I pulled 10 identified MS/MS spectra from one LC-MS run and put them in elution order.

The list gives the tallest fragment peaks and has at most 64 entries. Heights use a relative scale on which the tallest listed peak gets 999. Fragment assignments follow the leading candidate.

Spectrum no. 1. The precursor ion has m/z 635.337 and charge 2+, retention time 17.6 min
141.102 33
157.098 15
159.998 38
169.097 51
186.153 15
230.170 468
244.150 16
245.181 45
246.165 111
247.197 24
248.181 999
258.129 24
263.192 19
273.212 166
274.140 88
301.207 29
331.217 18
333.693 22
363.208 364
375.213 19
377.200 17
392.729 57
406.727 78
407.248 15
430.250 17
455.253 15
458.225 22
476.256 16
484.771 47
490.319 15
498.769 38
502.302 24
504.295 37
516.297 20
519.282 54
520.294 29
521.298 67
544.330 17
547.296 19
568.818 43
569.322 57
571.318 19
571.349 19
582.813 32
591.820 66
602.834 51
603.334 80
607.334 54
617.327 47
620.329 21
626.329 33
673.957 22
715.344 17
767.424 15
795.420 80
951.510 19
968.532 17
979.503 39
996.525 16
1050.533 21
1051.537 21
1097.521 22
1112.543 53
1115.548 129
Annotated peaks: y3 +PAS 274.140, y5 +PS 458.225, b1 +(tmt)-A 301.207, b2 +E 430.250, b5++ +RPE 406.727, b6++ +P 455.253, b7 +S 996.525, b7++ 498.769, b8++ +P 547.296, b9++ +A 582.813, b3-NH3 569.322, b5-NH3 795.420, b7-NH3 979.503, a1 273.212, a7 968.532, prec-H2O++ 626.329, whole tag 230.170
Putative IDs:
  (tmt)-AERPEPSPAS 99%
Calculated mass: 1268.6564 Da; Order taken from the database: R3-E5

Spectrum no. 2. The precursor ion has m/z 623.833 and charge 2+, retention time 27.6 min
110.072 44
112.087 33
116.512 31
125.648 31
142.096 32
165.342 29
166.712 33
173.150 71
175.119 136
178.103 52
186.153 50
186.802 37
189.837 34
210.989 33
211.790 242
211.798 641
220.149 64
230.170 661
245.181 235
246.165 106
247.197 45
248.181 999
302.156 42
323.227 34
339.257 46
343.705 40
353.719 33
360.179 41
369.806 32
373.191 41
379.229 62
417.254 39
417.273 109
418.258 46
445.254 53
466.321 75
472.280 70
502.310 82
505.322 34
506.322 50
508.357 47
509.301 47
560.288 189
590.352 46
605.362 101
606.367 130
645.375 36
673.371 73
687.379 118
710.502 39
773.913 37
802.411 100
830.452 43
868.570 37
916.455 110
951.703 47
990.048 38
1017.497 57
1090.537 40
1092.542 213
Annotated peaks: y1 +R 175.119, y6 687.379, b3 +(tmt)-TND 560.288, b4 +I 673.371, b5 +E 802.411, b6 +N 916.455, a4 645.375, Imm-R-NH3 112.087, whole tag 230.170
Putative IDs:
  (tmt)-TNDIENVGR 90%
Calculated mass: 1245.6516 Da; Order taken from the database: T1-D3, V7-G8

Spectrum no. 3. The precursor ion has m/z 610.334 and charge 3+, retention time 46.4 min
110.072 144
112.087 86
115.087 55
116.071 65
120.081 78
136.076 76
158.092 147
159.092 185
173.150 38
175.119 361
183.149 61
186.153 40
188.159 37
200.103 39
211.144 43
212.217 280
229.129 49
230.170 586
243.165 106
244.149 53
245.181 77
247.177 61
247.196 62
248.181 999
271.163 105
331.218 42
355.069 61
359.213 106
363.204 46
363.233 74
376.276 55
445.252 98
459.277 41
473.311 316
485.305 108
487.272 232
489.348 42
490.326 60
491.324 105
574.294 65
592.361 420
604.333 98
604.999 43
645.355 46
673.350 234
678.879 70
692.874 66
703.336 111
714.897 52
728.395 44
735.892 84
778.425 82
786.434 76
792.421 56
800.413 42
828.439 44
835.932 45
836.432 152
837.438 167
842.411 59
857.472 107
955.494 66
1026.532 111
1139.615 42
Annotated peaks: y1 +R 175.119, y4 +AQA 445.252, y5 +E 574.294, y6 +E 703.336, y12++ 735.892, b1 +(tmt)-E 359.213, b2 +Q 487.272, b3 +W 673.350, b4 +L 786.434, b5 +A 857.472, b9++ 692.874, b10++ +A 728.395, b11++ +Q 792.421, y1-NH3 158.092, y2-NH3 229.129, y7-NH3 842.411, y8-NH3 955.494, y9-NH3 1026.532, y10-NH3 1139.615, a1 331.218, a2 459.277, a3 645.355, prec-H2O+++ 604.333, Imm-R-NH3 112.087, Imm-W 159.092, whole tag 230.170
Putative IDs:
  (tmt)-EQWLALREEAQAR 99%
Calculated mass: 1827.9794 Da; Species: Synechococcus elongatus; Order taken from the database: L6-R7

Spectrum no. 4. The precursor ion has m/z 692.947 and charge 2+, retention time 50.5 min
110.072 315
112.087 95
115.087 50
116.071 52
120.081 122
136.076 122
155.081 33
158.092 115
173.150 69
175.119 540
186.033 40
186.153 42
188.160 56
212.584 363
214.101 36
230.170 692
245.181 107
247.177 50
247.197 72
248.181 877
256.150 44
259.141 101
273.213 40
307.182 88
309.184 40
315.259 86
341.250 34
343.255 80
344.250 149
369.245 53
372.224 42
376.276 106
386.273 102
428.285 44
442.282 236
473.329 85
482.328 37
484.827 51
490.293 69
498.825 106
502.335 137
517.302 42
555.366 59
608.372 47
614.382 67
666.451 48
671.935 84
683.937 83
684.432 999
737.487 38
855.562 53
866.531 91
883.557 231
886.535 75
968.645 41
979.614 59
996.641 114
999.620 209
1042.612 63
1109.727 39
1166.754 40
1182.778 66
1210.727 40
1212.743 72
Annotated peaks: y1 +R 175.119, y4 +IIT 502.335, y8 886.535, y9 +L 999.620, b1 +(tmt)-R 386.273, b6 883.557, b6++ 442.282, b7 +I 996.641, b7++ 498.825, b8 +I 1109.727, b8++ 555.366, y1-NH3 158.092, y2-NH3 259.141, y3-NH3 372.224, b2-NH3 482.328, b4-NH3 666.451, b5-NH3 737.487, b5-NH3++ 369.245, b6-NH3 866.531, b7-NH3 979.614, a6 855.562, a7 968.645, prec-H2O++ 683.937, prec-NH3++ 684.432, Imm-R-NH3 112.087, whole tag 230.170
Putative IDs:
  (tmt)-RLAIAEIITR 99%
Calculated mass: 1383.8765 Da; Species: Synechococcus sp.; Order taken from the database: A3-E6

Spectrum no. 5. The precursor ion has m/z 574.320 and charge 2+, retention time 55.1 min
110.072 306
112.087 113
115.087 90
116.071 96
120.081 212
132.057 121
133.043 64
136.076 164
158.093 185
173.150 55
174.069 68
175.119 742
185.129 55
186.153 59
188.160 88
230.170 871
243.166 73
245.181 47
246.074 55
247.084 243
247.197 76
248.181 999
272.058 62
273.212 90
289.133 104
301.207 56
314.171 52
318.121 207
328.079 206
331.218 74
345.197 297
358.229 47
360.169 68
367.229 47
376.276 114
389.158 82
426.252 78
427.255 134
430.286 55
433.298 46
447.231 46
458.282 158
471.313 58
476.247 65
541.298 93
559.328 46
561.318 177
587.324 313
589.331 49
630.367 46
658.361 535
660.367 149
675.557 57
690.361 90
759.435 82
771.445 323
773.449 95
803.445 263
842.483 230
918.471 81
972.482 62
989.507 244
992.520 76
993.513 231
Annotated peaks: y1 +R 175.119, y5 561.318, y6 +E 690.361, y7 +L 803.445, b1 +(tmt)-D 345.197, b2 +L 458.282, b3 +E 587.324, b4 +A 658.361, b5 +L 771.445, b6 +A 842.483, y1-NH3 158.093, y2-NH3 289.133, y3-NH3 360.169, a2 430.286, a3 559.328, a4 630.367, internal-LEA 314.171, internal-LEAL 427.255, Imm-R-NH3 112.087, whole tag 230.170
Putative IDs:
  (tmt)-DLEALAMR 99%
Calculated mass: 1146.6270 Da; Species: Synechococcus elongatus; Order taken from the database: none

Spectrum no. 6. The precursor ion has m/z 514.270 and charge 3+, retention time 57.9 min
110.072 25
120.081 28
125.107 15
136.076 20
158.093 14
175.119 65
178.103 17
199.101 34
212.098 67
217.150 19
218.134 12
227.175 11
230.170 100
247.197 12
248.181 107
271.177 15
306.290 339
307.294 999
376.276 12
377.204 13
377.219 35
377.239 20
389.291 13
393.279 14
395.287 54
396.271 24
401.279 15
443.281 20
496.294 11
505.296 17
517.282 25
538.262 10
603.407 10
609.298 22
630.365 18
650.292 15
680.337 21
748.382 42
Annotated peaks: y1 +R 175.119, y4 +YAE 538.262, y5 +A 609.298, y6 +A 680.337, b1 +(tmt)-F 377.239, b2 +Q 505.296, b4 +QD 748.382, y1-NH3 158.093, Imm-F 120.081, Imm-Y 136.076, whole tag 230.170
Putative IDs:
  (tmt)-FQQDLAAYAER 90%
Calculated mass: 1539.7884 Da; Species: Synechococcus elongatus; Order taken from the database: Q3-D4, Y8-E10

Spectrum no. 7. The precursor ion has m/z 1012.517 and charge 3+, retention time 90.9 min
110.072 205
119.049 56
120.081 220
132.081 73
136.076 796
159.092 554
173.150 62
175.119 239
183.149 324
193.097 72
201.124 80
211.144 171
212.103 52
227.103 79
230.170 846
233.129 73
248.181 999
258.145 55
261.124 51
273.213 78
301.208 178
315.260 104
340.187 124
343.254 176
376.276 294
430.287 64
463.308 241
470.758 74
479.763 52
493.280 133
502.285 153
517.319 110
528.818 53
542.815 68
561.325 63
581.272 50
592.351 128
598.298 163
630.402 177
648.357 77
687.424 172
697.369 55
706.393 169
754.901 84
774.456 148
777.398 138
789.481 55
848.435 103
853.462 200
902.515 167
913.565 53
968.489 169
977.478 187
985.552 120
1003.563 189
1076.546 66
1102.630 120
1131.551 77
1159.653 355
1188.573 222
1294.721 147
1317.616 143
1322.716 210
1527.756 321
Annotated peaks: y1 +K(tmt) 376.276, y2 +S 463.308, y3 +E 592.351, y4 +N 706.393, y5 +F 853.462, y6 +D 968.489, y7 +Y 1131.551, y8 +G 1188.573, y9 +E 1317.616, y11 +PI 1527.756, b1 +(tmt)-I 343.254, b2 +S 430.287, b3 +S 517.319, b4 +L 630.402, b5 +G 687.424, b6 +S 774.456, b7 +Q 902.515, b8 +T 1003.563, b9 +V 1102.630, b10 +G 1159.653, b11 +Y 1322.716, b8-H2O 985.552, a1 315.260, a11 1294.721, internal-PI-CO 183.149, internal-SL 201.124, internal-PI 211.144, internal-SLG 258.145, internal-PIE 340.187, Imm-F 120.081, Imm-Y 136.076, Imm-W 159.092, whole tag 230.170
Putative IDs:
  (tmt)-ISSLGSQTVGYWPIEGYDFNESK(tmt) 99%
Calculated mass: 3034.5330 Da; Species: Synechococcus elongatus; Order taken from the database: P13-I14

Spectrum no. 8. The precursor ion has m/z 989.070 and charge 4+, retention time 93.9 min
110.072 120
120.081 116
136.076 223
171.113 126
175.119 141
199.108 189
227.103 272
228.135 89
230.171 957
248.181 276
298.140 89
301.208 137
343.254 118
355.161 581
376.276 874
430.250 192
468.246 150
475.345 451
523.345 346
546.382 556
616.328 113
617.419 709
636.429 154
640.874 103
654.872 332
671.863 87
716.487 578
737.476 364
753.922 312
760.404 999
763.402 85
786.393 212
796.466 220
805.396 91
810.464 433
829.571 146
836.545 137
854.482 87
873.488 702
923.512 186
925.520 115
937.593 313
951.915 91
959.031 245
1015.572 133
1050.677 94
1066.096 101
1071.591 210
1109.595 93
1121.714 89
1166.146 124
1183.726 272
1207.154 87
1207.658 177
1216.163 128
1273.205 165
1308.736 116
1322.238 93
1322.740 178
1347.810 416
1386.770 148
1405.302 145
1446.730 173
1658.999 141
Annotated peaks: y1 +K(tmt) 376.276, y2 +V 475.345, y3 +A 546.382, y4 +A 617.419, y5 +V 716.487, y6 +I 829.571, y9 +PEQ 1183.726, b1 +(tmt)-L 343.254, b5 760.404, b6 +I 873.488, b8 +PT 1071.591, b18-NH3++ 1207.154, internal-QPE 355.161, internal-PEQI 468.246, Imm-Y 136.076, whole tag 230.171, b18-NH3++ 13C 1207.658
Putative IDs:
  (tmt)-LSSQDIPTPYNGK(tmt)LENLTIVQPEQIVAAVK(tmt) 90%
Calculated mass: 3952.2494 Da; Order taken from the database: S2-D5, P7-T8, P9-Q21, P22-Q24
Another precursor seems to contribute: (tmt)-AEWFTSK(tmt)PTLPEAITVTIFK(tmt) (3+, m/z 989.58): b2 430.250, y2 523.345, b3 616.328, y3 636.429, y4 737.476, b4 763.402, y5 836.545, y6 937.593, y7 1050.677, y8 1121.714, b7 1308.736, y10 1347.810, y13 1658.999

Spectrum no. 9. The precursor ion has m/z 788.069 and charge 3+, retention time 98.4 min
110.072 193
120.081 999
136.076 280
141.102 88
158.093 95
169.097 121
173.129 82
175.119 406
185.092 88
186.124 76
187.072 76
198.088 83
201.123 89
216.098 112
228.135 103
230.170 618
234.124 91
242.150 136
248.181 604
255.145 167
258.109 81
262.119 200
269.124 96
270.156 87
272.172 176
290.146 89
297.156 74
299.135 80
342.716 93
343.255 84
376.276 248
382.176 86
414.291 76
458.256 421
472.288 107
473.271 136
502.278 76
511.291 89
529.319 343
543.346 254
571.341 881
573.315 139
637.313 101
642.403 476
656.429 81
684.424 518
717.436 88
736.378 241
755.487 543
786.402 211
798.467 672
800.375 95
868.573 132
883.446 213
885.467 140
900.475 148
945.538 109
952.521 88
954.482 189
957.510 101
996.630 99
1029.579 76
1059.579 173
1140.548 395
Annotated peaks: y1 +R 175.119, y2 +P 272.172, y5 +AFM(ox) 637.313, y6 +Y 800.375, b3 +(tmt)-GGN 458.256, b4 +L 571.341, b5 +L 684.424, b6 +N 798.467, b7 +F 945.538, b8 +N 1059.579, y1-NH3 158.093, y2-NH3 255.145, y4-CH4SO 502.278, y5-CH4SO 573.315, y6-CH4SO 736.378, y7-CH4SO 883.446, y8-CH4SO 954.482, y10-CH4SO 1140.548, a4 543.346, a5 656.429, internal-GEA 258.109, internal-AFY 382.176, Imm-F 120.081, Imm-Y 136.076, whole tag 230.170
Putative IDs:
  (tmt)-GGNLLNFNVGEAFYAFM(ox)PR 99%
Calculated mass: 2361.1779 Da; Species: Synechococcus elongatus; Order taken from the database: G1-N3, V9-F13, A15-M17

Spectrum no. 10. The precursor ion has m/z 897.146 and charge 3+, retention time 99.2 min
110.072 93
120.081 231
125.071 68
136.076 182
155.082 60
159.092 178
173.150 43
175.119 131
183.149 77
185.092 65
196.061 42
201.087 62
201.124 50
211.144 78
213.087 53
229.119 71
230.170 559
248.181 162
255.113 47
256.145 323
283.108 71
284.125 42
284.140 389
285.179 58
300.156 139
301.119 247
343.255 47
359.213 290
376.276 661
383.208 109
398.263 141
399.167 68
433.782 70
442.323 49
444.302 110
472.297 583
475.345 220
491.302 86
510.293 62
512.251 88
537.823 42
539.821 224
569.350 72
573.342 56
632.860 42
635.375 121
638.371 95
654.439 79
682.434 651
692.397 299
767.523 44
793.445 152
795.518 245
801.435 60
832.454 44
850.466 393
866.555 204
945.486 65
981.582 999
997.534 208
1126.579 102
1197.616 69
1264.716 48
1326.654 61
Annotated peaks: y1 +K(tmt) 376.276, y2 +V 475.345, y3 +C(cam) 635.375, y4 +G 692.397, y5 +T 793.445, y6 +G 850.466, y7 +F 997.534, y8 +E 1126.579, y9 +A 1197.616, y10 +E 1326.654, b1 +(tmt)-E 359.213, b2 +I 472.297, b3 +P 569.350, b4 +I 682.434, b5 +I 795.518, b6 +A 866.555, b7 +D 981.582, b9 +PW 1264.716, y6-H2O 832.454, a2 444.302, a4 654.439, a5 767.523, internal-IP-CO 183.149, internal-DP-CO 185.092, internal-EA 201.087, internal-VE-CO 201.124, internal-IP 211.144, internal-DP 213.087, internal-VE 229.119, internal-PW-CO 256.145, internal-ADP 284.125, internal-PW 284.140, internal-IAD 300.156, internal-PWV 383.208, internal-DPW 399.167, internal-PIIAD 510.293, internal-PWVE 512.251, Imm-F 120.081, Imm-W 159.092, whole tag 230.170
Putative IDs:
  (tmt)-EIPIIADPWVEAEFGTGC(cam)VK(tmt) 99%
Calculated mass: 2688.4239 Da; Species: Synechococcus sp.; Order taken from the database: P8-W9

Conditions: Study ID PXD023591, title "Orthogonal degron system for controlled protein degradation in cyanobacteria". Sample from Synechococcus elongatus PCC 7942 = FACHB-805. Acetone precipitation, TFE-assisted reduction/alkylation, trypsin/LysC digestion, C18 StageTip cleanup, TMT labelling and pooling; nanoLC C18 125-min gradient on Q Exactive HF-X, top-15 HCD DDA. Conditions of this sample: strain: PCC 7942; method: TMT labelling, nanoLC-MS/MS Q Exactive HF-X, HCD DDA; mixed conditions: uninduced, 2 h induced, 4 h induced degron system (3 replicates each). Proteins were digested with trypsin.